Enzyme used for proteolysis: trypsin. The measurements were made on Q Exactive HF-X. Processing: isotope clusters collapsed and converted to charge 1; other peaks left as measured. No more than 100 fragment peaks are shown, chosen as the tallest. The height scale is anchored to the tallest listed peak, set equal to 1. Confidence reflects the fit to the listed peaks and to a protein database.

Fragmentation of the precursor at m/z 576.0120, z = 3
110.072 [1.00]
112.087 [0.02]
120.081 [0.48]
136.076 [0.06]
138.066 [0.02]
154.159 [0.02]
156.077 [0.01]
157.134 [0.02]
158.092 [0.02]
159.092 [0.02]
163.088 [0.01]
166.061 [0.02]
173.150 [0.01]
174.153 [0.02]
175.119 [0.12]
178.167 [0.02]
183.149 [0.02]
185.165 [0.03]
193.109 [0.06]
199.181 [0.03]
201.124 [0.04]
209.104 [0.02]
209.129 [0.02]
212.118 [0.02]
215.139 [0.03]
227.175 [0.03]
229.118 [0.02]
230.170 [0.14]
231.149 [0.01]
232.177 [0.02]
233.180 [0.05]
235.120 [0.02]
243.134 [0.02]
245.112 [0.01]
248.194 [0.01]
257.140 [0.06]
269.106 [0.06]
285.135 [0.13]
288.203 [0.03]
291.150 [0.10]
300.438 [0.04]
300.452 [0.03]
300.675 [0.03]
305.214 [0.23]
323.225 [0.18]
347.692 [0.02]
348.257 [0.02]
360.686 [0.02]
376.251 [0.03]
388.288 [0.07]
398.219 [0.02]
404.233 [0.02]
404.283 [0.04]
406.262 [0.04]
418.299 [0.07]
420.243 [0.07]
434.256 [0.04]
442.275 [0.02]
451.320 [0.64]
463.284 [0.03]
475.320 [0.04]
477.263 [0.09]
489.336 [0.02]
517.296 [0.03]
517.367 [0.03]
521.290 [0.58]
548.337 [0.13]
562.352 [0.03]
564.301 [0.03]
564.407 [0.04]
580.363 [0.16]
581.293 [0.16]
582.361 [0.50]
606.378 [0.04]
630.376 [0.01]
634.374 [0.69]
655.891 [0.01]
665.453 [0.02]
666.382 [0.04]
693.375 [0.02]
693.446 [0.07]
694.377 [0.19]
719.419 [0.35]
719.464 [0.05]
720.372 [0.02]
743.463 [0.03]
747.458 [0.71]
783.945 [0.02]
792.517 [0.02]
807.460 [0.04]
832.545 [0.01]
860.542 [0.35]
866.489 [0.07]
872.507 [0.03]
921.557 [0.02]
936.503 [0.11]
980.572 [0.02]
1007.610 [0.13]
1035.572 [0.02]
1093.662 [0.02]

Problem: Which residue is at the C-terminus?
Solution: K, that is, lysine.

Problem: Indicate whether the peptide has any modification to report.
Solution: Yes: a TMTpro tag on the N-terminus and a TMTpro tag on K9.

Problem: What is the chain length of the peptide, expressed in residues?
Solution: 9 residues long.

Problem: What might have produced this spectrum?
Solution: (tmtpro)-TDILLFHMK(tmtpro), probability 0.99

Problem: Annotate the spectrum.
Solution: H immonium (110.072), F immonium (120.081), int IL-CO (199.181), int DI-CO (201.124), int IL (227.175), int DI (229.118), int FH-CO (257.140), int HM (269.106), int FH (285.135), whole tag (305.214), int LFH (398.219), b(1) (406.262), y(1) (451.320), b(2) (521.290), y(2) (582.361), a(3) (606.378), b(3) (634.374), y(3) (719.419), a(4) (719.464), b(4) (747.458), a(5) (832.545), b(5) (860.542), y(4) (866.489), b(6) (1007.610)

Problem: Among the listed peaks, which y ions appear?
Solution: y1, y2, y3 and y4.

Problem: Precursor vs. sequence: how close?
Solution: Compared with the calculated m/z (576.0121), the error amounts to -0.2 ppm.

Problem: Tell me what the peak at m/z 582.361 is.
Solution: m/z 582.361, ion y(2), the last 2 residues (MK), charge 1+.

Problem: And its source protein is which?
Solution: Collagen alpha-2(VI) chain (COL6A2, P12110), residues 63 to 71.